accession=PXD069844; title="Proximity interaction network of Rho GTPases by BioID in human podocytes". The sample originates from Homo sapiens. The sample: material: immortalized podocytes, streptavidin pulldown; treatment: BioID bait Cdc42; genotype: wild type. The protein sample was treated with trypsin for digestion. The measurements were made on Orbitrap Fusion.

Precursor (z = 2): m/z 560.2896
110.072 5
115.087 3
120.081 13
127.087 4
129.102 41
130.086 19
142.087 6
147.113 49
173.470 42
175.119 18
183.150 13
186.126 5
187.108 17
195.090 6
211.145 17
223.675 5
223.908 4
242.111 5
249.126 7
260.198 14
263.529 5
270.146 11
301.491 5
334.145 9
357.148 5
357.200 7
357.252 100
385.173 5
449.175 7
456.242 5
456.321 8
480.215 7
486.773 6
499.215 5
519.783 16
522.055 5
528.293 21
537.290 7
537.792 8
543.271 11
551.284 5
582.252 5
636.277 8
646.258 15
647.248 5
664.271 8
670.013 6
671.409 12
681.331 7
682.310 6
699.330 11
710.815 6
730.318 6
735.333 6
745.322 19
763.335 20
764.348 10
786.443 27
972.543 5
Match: M(ox)K(cm)DNTVPLK
Assignment confidence: 0.75
Observed mass: 1118.565 Da
Fragment ions: 129.102 -> y1-H2O | 130.086 -> y1-NH3 | 147.113 -> y1 | 183.150 -> int. PL-CO | 211.145 -> int. PL | 260.198 -> y2 | 270.146 -> b2-CH4SO | 334.145 -> b2 | 357.252 -> y3 | 385.173 -> b3-CH4SO | 449.175 -> b3 | 456.321 -> y4 | 486.773 -> y8(2+) | 499.215 -> b4-CH4SO | 528.293 -> parent-CH4SO(2+) | 551.284 -> parent-H2O(2+) | 646.258 -> b5-H2O | 647.248 -> b5-NH3 | 664.271 -> b5 | 671.409 -> y6 | 699.330 -> b6-CH4SO | 745.322 -> b6-H2O | 763.335 -> b6 | 786.443 -> y7 | 972.543 -> y8